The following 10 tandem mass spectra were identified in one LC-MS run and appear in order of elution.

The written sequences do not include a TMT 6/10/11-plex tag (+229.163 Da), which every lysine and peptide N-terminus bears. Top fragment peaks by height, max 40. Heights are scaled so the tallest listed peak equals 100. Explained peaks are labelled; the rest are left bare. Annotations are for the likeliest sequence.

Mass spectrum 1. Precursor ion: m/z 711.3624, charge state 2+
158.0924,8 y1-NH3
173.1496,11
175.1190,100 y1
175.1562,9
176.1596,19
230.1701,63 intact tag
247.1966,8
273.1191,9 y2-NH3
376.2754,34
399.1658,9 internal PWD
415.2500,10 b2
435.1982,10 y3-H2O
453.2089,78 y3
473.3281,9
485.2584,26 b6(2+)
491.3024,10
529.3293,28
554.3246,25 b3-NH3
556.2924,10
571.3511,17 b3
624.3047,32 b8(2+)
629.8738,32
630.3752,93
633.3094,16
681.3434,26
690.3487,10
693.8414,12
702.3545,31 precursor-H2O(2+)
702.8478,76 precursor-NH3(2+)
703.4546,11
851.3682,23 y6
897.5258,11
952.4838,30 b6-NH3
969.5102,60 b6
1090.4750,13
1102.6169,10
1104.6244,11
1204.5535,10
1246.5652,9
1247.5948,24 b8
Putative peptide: GQRPWDYDR (very likely, 90%)
Observed mass: 1420.710 Da; Order not shown by the fragments: G1-Q2, P4-D6, Y7-D8

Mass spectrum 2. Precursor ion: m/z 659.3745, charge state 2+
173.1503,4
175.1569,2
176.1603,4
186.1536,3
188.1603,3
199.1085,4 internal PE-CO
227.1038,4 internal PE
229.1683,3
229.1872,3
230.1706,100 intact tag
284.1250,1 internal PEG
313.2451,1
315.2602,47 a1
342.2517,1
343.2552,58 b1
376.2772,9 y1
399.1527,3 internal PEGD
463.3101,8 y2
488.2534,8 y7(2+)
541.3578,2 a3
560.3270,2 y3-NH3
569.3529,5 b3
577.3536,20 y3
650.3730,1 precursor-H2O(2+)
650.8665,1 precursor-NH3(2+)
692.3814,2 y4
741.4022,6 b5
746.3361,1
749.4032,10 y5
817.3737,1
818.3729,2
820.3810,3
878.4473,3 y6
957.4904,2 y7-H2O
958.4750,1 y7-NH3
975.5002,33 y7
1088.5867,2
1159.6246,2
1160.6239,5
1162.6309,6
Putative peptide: LPEGDNSK (near certain, 99%)
Organism: Drosophila melanogaster; Observed mass: 1316.734 Da; Order not shown by the fragments: none

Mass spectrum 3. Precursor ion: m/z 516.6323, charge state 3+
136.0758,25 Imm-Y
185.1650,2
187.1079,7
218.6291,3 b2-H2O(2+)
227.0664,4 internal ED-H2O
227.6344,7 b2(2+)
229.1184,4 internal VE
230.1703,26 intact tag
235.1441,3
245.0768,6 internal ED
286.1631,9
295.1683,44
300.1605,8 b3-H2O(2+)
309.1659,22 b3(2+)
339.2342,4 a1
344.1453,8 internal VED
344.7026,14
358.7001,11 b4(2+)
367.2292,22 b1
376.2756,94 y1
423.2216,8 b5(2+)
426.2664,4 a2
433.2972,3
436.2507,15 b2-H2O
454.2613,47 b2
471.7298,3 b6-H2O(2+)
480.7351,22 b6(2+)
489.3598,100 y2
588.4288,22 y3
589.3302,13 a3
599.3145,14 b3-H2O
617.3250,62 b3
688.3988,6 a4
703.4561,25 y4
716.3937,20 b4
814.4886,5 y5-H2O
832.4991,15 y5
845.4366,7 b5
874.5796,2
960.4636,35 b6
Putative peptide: HSYVEDVIK (near certain, 99%)
Observed mass: 1546.875 Da; Order not shown by the fragments: none

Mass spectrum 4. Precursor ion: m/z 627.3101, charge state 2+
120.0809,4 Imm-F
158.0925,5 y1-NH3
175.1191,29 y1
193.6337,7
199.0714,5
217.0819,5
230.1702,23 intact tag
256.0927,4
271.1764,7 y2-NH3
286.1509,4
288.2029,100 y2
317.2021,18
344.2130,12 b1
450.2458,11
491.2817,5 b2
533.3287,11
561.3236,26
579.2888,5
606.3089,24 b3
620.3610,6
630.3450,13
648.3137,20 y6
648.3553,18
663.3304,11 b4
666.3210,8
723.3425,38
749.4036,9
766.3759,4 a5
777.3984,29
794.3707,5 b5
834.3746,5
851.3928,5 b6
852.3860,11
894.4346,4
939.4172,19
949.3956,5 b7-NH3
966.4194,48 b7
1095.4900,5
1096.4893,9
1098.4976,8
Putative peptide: NFDGMGDIR (near certain, 99%)
Organism: Drosophila melanogaster; Observed mass: 1252.606 Da; Order not shown by the fragments: none

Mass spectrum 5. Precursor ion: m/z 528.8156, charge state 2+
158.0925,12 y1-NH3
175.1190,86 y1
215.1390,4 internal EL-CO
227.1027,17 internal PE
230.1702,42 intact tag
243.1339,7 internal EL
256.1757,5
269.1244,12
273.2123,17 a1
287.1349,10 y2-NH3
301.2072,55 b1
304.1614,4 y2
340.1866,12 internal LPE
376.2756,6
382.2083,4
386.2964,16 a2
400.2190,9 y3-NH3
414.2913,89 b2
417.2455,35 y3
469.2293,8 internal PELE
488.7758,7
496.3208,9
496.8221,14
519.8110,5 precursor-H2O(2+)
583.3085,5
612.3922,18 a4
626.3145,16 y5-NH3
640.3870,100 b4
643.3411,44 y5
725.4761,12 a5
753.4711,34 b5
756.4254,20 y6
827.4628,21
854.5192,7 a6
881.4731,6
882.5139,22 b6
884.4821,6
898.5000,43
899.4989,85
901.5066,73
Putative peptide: ALPELER (near certain, 99%)
Observed mass: 1055.617 Da; Order not shown by the fragments: P3-E4

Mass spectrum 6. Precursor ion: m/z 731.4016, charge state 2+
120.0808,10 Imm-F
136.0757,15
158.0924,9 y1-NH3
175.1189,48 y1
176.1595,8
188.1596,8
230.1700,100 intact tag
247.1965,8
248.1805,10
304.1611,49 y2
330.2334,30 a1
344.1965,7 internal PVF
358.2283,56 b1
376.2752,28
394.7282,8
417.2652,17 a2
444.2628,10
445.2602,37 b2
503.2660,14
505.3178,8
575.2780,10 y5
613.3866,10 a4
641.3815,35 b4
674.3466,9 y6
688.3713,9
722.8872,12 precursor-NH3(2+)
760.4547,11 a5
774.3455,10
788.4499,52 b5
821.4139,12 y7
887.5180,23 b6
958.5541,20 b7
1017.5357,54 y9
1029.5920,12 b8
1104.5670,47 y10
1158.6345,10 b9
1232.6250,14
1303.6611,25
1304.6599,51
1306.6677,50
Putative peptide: QSPVFVAAEER (near certain, 99%)
Organism: Drosophila melanogaster; Observed mass: 1460.789 Da; Order not shown by the fragments: P3-V4

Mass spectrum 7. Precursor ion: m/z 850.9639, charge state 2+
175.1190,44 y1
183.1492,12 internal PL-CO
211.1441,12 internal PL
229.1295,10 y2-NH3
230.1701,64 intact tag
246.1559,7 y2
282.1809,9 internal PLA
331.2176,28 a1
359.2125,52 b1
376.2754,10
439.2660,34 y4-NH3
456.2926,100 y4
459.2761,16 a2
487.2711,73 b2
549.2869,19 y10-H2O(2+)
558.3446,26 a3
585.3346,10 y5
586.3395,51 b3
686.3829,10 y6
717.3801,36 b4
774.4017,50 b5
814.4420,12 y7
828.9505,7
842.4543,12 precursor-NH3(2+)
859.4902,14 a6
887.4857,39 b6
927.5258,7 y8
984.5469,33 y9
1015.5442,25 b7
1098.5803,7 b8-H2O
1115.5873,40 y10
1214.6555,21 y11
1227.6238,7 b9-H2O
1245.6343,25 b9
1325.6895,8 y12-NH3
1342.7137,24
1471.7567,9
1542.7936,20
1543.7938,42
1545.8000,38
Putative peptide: EQVMGLQTEPLAR (near certain, 99%)
Organism: Drosophila melanogaster; Observed mass: 1699.913 Da; Order not shown by the fragments: P10-L11

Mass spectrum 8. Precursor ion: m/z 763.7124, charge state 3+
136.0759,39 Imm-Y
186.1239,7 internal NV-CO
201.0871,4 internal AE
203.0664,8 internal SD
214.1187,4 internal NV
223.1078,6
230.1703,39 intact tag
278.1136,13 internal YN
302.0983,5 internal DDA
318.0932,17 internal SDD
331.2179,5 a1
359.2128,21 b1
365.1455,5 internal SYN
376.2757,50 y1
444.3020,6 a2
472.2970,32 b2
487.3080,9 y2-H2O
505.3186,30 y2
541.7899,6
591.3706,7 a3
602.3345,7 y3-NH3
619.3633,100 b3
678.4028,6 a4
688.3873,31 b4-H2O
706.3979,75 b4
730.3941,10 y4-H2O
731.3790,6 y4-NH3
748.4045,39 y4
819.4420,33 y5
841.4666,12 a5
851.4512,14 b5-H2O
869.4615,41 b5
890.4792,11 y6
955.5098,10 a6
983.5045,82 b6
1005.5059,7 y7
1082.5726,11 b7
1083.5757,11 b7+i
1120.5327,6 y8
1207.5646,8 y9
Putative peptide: ELFSYNVSDDAAENEK (near certain, 99%)
Organism: Drosophila melanogaster; Observed mass: 2288.115 Da; Order not shown by the fragments: E13-N14

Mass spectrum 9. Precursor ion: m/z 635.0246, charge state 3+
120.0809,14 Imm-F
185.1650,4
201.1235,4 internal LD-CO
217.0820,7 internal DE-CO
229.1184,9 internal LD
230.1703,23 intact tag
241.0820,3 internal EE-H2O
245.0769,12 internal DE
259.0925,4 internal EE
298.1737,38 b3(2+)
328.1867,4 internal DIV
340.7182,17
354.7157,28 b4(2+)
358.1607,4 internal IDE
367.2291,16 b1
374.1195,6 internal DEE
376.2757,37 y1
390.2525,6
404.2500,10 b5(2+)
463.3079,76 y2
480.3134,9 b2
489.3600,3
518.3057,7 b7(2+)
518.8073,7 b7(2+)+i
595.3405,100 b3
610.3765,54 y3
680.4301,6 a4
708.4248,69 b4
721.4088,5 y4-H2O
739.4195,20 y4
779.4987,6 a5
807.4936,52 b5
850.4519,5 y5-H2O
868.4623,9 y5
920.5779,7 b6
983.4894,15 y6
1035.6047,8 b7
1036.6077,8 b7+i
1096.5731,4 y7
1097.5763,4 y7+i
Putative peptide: HLDIVIDEEFSK (near certain, 99%)
Organism: Drosophila melanogaster; Observed mass: 1902.052 Da; Order not shown by the fragments: none

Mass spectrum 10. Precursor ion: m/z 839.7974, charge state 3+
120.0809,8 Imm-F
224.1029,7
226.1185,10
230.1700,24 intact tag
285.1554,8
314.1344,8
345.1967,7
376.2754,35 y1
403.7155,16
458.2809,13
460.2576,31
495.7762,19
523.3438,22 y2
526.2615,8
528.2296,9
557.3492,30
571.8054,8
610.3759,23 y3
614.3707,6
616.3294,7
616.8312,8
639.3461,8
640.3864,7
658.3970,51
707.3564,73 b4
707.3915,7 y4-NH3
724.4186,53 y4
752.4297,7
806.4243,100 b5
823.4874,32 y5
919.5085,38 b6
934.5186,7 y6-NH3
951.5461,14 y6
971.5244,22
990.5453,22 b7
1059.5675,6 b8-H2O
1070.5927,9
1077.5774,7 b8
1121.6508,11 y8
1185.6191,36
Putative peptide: FTNDVIASTAFGLQVNSFK (near certain, 99%)
Observed mass: 2516.370 Da; Order not shown by the fragments: F1-D4, T9-F11, G12-L13

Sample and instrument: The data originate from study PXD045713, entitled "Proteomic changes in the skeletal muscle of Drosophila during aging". Species of origin: Drosophila melanogaster. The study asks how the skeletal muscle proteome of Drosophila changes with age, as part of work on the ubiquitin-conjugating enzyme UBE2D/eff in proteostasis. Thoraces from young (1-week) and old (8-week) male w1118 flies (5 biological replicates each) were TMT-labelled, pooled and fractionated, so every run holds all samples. Sample conditions: run type: fraction series; strain: w1118; material: thorax (skeletal muscle), male; mixed conditions: age 1 week and 8 weeks; fraction: 12. Peptides were generated by digestion with trypsin. Spectra were acquired by HCD fragmentation; the instrument was Orbitrap Fusion.